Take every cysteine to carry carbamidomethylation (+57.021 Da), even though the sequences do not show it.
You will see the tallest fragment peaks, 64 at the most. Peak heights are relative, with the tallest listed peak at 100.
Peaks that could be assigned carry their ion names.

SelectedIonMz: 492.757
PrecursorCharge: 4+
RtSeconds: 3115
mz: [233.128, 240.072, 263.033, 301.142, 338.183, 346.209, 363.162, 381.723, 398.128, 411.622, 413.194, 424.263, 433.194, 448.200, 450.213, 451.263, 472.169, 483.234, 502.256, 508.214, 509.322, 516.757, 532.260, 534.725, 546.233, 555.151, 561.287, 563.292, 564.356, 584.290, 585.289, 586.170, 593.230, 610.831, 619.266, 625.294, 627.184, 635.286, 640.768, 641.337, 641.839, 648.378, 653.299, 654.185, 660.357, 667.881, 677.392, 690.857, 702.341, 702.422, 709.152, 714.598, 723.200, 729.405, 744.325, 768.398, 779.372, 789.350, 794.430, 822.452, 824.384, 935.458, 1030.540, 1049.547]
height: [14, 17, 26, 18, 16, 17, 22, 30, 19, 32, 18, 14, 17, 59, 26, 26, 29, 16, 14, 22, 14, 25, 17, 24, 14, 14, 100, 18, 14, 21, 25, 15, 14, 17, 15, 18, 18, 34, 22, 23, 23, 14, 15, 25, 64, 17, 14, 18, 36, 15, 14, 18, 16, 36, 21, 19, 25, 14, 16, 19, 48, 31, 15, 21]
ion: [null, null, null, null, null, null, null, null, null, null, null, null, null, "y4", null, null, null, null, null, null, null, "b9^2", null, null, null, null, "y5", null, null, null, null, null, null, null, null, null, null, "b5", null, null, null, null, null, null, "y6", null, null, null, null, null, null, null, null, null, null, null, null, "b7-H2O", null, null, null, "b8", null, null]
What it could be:
#1 DREFSATKPYIVIDGEK	high, 90%
PTMs: none
Calculated mass: 1967.0000 Da
Intensity explained: 22%
Bond coverage: 6 of 16
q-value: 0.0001
Taxon: Flavobacterium johnsoniae

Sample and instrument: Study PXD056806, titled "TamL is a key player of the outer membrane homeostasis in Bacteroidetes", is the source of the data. Species: Flavobacterium johnsoniae. Experimental condition: medium: CYE medium. Digestion: trypsin. The spectra were recorded on timsTOF Pro.